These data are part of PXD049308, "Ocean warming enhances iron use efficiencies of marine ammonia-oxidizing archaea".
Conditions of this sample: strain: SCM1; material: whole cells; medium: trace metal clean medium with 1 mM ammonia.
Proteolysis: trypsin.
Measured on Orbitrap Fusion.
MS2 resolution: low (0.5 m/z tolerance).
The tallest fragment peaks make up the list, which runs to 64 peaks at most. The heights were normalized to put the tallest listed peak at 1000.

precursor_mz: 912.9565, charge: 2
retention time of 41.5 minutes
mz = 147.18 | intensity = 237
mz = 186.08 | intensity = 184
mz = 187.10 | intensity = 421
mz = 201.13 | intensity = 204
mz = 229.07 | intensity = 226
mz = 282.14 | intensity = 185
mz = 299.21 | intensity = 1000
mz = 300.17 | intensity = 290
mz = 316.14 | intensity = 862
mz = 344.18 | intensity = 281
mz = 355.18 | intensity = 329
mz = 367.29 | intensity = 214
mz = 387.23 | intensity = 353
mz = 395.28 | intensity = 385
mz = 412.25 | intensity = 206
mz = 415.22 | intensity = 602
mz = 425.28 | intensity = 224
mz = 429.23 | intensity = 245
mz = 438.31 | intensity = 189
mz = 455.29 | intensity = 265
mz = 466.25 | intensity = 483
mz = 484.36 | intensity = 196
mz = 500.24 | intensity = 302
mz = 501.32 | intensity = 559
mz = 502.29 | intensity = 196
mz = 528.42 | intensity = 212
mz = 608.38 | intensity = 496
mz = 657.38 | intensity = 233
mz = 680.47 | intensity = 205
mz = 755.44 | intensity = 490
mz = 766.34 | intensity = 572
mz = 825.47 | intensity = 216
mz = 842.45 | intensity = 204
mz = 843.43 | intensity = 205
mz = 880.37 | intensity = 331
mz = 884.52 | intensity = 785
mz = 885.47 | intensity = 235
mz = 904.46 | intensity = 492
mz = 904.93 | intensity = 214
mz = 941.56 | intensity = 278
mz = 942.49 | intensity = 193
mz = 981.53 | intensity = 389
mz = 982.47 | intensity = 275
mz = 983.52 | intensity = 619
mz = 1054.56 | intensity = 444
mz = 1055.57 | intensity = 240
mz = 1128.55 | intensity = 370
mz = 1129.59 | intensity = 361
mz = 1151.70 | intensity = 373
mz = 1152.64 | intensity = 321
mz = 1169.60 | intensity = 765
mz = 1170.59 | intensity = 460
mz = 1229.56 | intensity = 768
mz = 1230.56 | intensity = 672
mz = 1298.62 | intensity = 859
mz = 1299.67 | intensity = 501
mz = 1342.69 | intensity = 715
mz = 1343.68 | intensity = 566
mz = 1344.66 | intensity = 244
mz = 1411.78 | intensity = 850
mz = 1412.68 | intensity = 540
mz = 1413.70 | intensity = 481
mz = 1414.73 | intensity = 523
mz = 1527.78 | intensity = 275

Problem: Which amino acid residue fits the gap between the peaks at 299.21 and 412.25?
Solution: The spacing of 113.04 matches leucine or isoleucine (L/I), whose residue mass is 113.08.

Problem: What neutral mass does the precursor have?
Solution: Neutral mass = 2 × (m/z − 1.00728) = 1823.898 Da.

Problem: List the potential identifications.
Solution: QGLLALTFTNPDDYEK
P(correct): 0.99

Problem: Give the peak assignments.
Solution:
y1 147.18
y6 766.34
y7 880.37
y8 981.53
y9 1128.55
y10 1229.56
y11 1342.69
y12 1413.70
b2 186.08
b3 299.21
b4 412.25
b3-NH3 282.14
b4-NH3 395.28
b5-NH3 466.25
b7-NH3 680.47
a5 455.29
precursor-NH3++ 904.93
y8 iso1 982.47
y10 iso1 1230.56
y11 iso1 1343.68
y12 iso1 1414.73

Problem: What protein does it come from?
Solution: Aconitate hydratase (Nmar_1482, A9A4S4), residues 678 to 693.

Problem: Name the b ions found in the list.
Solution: b2, b3 and b4.

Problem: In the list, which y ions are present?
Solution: y1, y6, y7, y8, y9, y10, y11 and y12.